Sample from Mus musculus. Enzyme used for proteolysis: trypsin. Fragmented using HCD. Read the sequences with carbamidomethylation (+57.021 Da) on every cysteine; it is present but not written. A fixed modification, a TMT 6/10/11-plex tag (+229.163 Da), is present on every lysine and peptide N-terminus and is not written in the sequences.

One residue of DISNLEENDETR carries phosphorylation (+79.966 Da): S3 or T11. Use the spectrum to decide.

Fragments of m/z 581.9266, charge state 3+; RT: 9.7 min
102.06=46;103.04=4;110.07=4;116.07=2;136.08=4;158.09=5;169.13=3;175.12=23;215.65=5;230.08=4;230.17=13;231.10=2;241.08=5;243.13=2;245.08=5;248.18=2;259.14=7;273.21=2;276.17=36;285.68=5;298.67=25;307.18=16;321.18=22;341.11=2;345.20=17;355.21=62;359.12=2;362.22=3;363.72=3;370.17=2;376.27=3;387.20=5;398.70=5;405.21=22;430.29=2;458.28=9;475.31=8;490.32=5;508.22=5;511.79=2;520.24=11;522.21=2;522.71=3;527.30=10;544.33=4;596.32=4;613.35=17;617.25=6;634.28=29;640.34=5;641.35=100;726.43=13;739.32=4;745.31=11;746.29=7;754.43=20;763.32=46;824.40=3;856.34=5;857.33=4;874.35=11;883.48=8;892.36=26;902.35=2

The fragment evidence, y2 at 276.17, y5 at 634.28 and y6 at 763.32, agrees with S3 but not with T11. The modification lies on S3, hence DIS(ph)NLEENDETR.

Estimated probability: 0.99
Fragment ions: 641.35 -> b4-98, 102.06 -> imm(E), 763.32 -> y6, 276.17 -> y2, 634.28 -> y5, 892.36 -> y7, 175.12 -> y1, 405.21 -> y3, 754.43 -> b5-98, 345.20 -> b1, 230.17 -> intact tag, 520.24 -> y4, 745.31 -> y6-18, 874.35 -> y7-18, 527.30 -> b3-98, 458.28 -> b2, 883.48 -> b6-98, 259.14 -> y2-17, 746.29 -> y6-17, 617.25 -> y5-17, 158.09 -> y1-17, 508.22 -> internal IS(ph)NL, 387.20 -> y3-18, 245.08 -> internal DE, 739.32 -> b4, 230.08 -> internal ND, 231.10 -> internal ET, 243.13 -> internal LE, 359.12 -> internal END, 430.29 -> a2, 341.11 -> internal END-18